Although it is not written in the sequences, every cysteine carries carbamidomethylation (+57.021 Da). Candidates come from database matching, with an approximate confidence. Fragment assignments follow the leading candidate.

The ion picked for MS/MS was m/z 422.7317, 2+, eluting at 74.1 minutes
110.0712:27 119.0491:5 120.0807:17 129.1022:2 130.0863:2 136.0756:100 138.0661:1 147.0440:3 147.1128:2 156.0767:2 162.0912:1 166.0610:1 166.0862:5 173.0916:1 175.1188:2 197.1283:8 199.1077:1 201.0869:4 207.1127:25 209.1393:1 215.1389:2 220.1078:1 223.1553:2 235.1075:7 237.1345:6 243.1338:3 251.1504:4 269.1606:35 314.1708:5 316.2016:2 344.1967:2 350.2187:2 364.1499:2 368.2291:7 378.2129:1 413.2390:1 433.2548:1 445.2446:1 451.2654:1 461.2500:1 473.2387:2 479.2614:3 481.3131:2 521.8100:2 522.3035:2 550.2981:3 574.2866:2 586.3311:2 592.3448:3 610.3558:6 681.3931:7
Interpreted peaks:
269.1606	y2 +HL
368.2291	y3 +V
481.3131	y4 +I
610.3558	y5 +E
681.3931	y6 +A
235.1075	b2 +YA
364.1499	b3 +E
251.1504	y2-H2O
350.2187	y3-H2O
592.3448	y5-H2O
207.1127	a2
173.0916	internal AE-CO
201.0869	internal AE
209.1393	internal VH-CO
215.1389	internal EI-CO
237.1345	internal VH
243.1338	internal EI
314.1708	internal AEI
413.2390	internal AEIV
479.2614	internal EIVH
110.0712	Imm-H
136.0756	Imm-Y
Proposed sequence: YAEIVHL
Conf.: almost certain, 98%
Close rivals: nothing close
Formula: C40H61N9O11; Calculated mass: 843.4491 Da; Intensity explained: 76%; Bonds covered: 5 of 6; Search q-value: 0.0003; Neutral mass: 843.449 Da; Termini: one end was not made by the enzyme; Order taken from the database: H6-L7

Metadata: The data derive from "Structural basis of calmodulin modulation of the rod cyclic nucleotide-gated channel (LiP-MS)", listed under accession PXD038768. Species sampled: Bos taurus. Limited proteolysis coupled to mass spectrometry (LiP-MS) was used to map structural changes in the rod cyclic nucleotide-gated channel when it binds calmodulin, directly in native bovine rod outer segment membranes. Membrane suspensions were incubated with increasing amounts of calmodulin (0-3 ug) and briefly digested with proteinase K (LiP), or mock-treated with water as trypsin-only controls, in quadruplicates. Recorded for this sample: material: rod outer segment membranes. Cleavage enzyme: trypsin. Setup: Orbitrap Exploris 480, HCD.